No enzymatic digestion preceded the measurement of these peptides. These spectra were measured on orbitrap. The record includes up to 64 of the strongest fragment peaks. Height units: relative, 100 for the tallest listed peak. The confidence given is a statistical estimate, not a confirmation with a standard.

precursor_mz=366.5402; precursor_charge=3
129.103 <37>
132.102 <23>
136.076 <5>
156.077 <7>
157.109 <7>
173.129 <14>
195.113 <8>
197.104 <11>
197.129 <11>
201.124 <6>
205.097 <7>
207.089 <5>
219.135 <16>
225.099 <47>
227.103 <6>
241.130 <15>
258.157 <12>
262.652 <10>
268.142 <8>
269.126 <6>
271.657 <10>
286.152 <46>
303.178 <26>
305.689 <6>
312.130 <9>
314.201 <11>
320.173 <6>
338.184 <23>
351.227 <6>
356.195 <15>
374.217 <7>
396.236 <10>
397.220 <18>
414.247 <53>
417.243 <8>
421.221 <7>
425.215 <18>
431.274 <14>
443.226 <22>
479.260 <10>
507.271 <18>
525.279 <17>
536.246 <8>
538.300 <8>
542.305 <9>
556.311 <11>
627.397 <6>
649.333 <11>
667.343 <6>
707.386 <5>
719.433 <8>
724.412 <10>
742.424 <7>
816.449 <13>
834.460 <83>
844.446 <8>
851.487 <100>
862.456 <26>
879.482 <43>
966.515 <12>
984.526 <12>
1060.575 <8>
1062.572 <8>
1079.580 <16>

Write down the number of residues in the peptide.
Length: 9 residues.

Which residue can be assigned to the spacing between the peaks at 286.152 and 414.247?
Gap: 128.095 | Match: lysine (K) | Residue mass: 128.095

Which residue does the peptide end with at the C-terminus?
The residue is leucine or isoleucine (L/I).

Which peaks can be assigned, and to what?
y1 132.102
int. SH-CO 197.104
y2-H2O 201.124
int. SH-H2O 207.089
y2 219.135
int. SH 225.099
a2 258.157
b4-H2O^2 262.652
b2-H2O 268.142
b2-NH3 269.126
b4^2 271.657
b2 286.152
int. SHS 312.130
y3-H2O 338.184
y3 356.195
b3-H2O 396.236
b3-NH3 397.220
b3 414.247
y4-H2O 425.215
y4 443.226
b4-NH3 525.279
y5-H2O 538.300
b4 542.305
y5 556.311
y6-NH3 667.343
b6-H2O 724.412
b6 742.424
a7 851.487
b7-NH3 862.456
b7 879.482
b8 966.515

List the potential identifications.
REKQLSHSL 0.99